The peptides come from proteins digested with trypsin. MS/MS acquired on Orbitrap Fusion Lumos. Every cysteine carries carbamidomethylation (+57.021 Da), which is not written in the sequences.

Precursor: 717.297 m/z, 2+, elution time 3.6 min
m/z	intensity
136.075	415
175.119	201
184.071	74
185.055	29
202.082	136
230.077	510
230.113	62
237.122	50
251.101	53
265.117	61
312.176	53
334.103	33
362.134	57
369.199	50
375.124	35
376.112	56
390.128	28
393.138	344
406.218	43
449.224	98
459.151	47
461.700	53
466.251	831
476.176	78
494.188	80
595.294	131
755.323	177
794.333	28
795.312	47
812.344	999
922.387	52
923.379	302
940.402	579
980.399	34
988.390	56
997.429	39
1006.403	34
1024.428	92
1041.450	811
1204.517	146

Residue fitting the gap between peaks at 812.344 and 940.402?
The spacing of 128.058 matches glutamine (Q), whose residue mass is 128.059.

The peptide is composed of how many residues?
12 residues in total.

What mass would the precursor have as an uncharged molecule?
A neutral mass of 1432.579 Da follows from (m/z − 1.00728) × 2.

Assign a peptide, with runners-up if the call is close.
NDYTQGCEPGHR - confident, 99%

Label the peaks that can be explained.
{"175.119": "y1", "312.176": "y2", "369.199": "y3", "466.251": "y4", "595.294": "y5", "755.323": "y6", "812.344": "y7", "940.402": "y8", "1041.450": "y9", "1204.517": "y10", "230.077": "b2", "393.138": "b3", "494.188": "b4", "449.224": "y4-NH3", "794.333": "y7-H2O", "795.312": "y7-NH3", "922.387": "y8-H2O", "923.379": "y8-NH3", "461.700": "y8-H2O^2", "1024.428": "y9-NH3", "375.124": "b3-H2O", "376.112": "b3-NH3", "476.176": "b4-H2O", "202.082": "a2", "230.113": "internal TQ", "237.122": "internal YT-CO", "265.117": "internal YT", "136.075": "imm(Y)"}